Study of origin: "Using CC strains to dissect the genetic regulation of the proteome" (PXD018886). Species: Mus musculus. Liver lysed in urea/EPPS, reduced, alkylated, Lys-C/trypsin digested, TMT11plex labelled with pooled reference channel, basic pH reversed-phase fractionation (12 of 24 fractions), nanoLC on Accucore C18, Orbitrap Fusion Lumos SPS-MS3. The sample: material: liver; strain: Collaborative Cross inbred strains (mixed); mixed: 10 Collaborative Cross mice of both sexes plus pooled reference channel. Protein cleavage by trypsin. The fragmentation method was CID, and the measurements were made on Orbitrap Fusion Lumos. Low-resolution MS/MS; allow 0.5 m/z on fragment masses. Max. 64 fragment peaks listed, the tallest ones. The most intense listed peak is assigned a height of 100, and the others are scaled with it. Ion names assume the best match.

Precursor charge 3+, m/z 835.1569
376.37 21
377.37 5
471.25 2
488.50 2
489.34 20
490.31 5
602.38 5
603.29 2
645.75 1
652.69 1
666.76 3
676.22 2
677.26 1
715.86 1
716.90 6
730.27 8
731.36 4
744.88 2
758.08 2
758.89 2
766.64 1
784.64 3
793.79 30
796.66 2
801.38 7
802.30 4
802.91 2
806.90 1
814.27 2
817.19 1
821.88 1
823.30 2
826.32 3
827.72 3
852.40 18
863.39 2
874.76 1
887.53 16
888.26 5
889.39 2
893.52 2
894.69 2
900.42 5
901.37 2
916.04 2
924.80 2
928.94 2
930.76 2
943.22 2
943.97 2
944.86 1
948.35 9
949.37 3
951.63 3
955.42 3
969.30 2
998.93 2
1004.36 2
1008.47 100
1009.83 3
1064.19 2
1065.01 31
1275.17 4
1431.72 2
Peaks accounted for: [(376.37, "y1"), (489.34, "y2"), (730.27, "y4"), (801.38, "y5"), (900.42, "y6"), (676.22, "b4"), (948.35, "b7"), (666.76, "b11++"), (852.40, "b15++"), (887.53, "b16++"), (951.63, "b17++"), (1008.47, "b18++"), (1065.01, "b19++"), (793.79, "b14-H2O++"), (377.37, "y1 isotope"), (490.31, "y2 isotope"), (731.36, "y4 isotope"), (901.37, "y6 isotope"), (949.37, "b7 isotope")]
Rank 1: [+229.1629]-VSFLGSQPSAEVTAVAQLLK[+229.1629]
Probability correct: 90%
Other contenders: none
Mods: a TMT 6/10/11-plex tag on the N-terminus and a TMT 6/10/11-plex tag on K20
Monoisotopic mass: 2502.4463 Da
Precursor mass error: +1.0 ppm
Matched intensity: 75%
Bond coverage: 9 of 19
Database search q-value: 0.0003
Taxon: Mus musculus
Observed mass: 2502.449 Da
Order not shown by the fragments: V1-L4, G5-Q7, P8-E11, V12-A14